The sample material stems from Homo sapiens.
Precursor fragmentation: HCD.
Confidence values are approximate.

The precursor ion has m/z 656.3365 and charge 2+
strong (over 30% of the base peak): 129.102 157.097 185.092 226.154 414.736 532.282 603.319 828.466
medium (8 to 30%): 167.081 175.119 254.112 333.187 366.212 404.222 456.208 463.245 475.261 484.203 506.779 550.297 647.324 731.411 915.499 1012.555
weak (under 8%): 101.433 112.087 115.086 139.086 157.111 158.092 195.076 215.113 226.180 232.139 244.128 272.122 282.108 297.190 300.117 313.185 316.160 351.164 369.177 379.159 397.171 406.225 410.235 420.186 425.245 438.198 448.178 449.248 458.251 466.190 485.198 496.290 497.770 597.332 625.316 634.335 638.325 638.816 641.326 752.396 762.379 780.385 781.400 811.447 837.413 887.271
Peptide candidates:
1. [Gln->pyro-Glu]-QTSPSPKAGAATGR	0.99
Formula: C54H90N18O20; Calculated mass: 1310.6579 Da; Precursor mass error: +0.4 ppm; Intensity explained: 82%; Cleavages seen: 12 of 13; From protein: ATP synthase F(1) complex subunit beta, mitochondrial (ATP5F1B, P06576); Position in protein: 49-62; Residues whose order the peaks leave open: Q1-T2
Annotated peaks:
- imm. R-NH3, 112.087
- y1-NH3, 158.092
- y1, 175.119
- a2, 185.092
- b2-H2O, 195.076
- y2-NH3, 215.113
- internal-PK, 226.154
- y2, 232.139
- internal-AAT, 244.128
- a3, 272.122
- b3-H2O, 282.108
- internal-PKA, 297.190
- b3, 300.117
- internal-SPK, 313.185
- y3-NH3, 316.160
- y3, 333.187
- y8 2+, 366.212
- a4, 369.177
- b4-H2O, 379.159
- b4, 397.171
- y4, 404.222
- y9-NH3 2+, 406.225
- internal-PSPK, 410.235
- y9 2+, 414.736
- y10-H2O 2+, 449.248
- a5, 456.208
- y10 2+, 458.251
- b5-H2O, 466.190
- y5, 475.261
- b5, 484.203
- internal-PKAGAA, 496.290
- y11-H2O 2+, 497.770
- y11 2+, 506.779
- y6, 532.282
- y12 2+, 550.297
- y7, 603.319
- precursor-H2O 2+, 647.324
- y8, 731.411
- a8, 752.396
- b8-H2O, 762.379
- b8, 780.385
- y9-NH3, 811.447
- y9, 828.466
- b9, 837.413
- y10, 915.499
- y11, 1012.555